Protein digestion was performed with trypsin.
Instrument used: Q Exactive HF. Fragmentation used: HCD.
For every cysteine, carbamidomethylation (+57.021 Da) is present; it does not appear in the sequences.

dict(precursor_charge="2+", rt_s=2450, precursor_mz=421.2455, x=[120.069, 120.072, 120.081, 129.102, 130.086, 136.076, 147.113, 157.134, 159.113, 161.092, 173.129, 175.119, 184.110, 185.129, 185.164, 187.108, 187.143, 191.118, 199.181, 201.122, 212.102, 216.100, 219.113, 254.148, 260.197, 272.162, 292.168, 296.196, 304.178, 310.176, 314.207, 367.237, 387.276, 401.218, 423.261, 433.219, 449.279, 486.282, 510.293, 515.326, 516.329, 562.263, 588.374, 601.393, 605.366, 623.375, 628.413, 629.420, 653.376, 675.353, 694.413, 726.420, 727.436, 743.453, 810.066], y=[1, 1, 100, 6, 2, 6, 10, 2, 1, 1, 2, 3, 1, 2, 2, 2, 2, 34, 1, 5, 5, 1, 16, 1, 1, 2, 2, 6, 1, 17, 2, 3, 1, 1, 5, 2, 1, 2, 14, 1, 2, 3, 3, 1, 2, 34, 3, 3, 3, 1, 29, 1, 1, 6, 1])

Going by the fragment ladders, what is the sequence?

Charge 2+ and m/z 421.2455 put the neutral mass of the precursor at 840.476 Da.

y-ion ladder, read starting at the C-terminus, from H2O plus a proton (19.018):
y1 147.113: +128.095 = K
y2 310.176: +163.063 = Y
y3 423.261: +113.085 = L/I
y4 510.293: +87.032 = S
y5 623.375: +113.082 = L/I
y6 694.413: +71.038 = A
Mass difference, last y ion to MH+: 147.07 = F

Assigned peptide FALSLYK, theoretical mass 840.475 Da. The masses do not tell L from I, so that choice is not read from the ladders.

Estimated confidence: high
Ions assigned: 120.081 -> immonium F, 129.102 -> y1-H2O, 130.086 -> y1-NH3, 136.076 -> immonium Y, 147.113 -> y1, 157.134 -> int AL-CO, 173.129 -> int LS-CO, 185.129 -> int AL, 191.118 -> a2, 201.122 -> int LS, 219.113 -> b2, 254.148 -> int ALS-H2O, 272.162 -> int ALS, 292.168 -> y2-H2O, 296.196 -> int LSL-H2O, 310.176 -> y2, 314.207 -> int LSL, 401.218 -> b4-H2O, 423.261 -> y3, 510.293 -> y4, 605.366 -> y5-H2O, 623.375 -> y5, 694.413 -> y6